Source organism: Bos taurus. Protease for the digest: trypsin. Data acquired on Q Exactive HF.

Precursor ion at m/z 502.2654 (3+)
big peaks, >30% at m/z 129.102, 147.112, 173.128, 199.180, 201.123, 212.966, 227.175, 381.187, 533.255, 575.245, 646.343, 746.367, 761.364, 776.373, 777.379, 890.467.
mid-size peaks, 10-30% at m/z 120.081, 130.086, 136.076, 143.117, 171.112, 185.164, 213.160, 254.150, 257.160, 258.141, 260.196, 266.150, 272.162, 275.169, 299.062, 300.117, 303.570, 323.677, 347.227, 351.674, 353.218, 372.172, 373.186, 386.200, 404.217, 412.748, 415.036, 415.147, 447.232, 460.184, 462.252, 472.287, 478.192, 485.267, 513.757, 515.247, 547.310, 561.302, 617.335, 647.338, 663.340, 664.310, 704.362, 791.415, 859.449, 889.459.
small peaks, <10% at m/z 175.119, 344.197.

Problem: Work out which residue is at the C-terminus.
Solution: Lysine [K].

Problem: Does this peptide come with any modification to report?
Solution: No, there is none to report.

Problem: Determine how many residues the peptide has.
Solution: The peptide is 13 residues long.

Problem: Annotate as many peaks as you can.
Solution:
b2-H2O^2 120.081
y1-H2O 129.102
y1-NH3 130.086
y1 147.112
b2 257.160
y2-NH3 258.141
y2 275.169
y5^2 323.677
b3 344.197
y3-H2O 386.200
y3 404.217
y4-H2O 515.247
y4 533.255
y5 646.343
b7 746.367
b8 859.449

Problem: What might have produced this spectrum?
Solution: KQSLSSDIIEEQK
P(correct): 99%
Another precursor seems to contribute: FQSDPPAPSDDSIK [z=3] - y2 260.196, y3 347.227, y4 462.252, b4 478.192, b5 575.245, y6 664.310, y7 761.364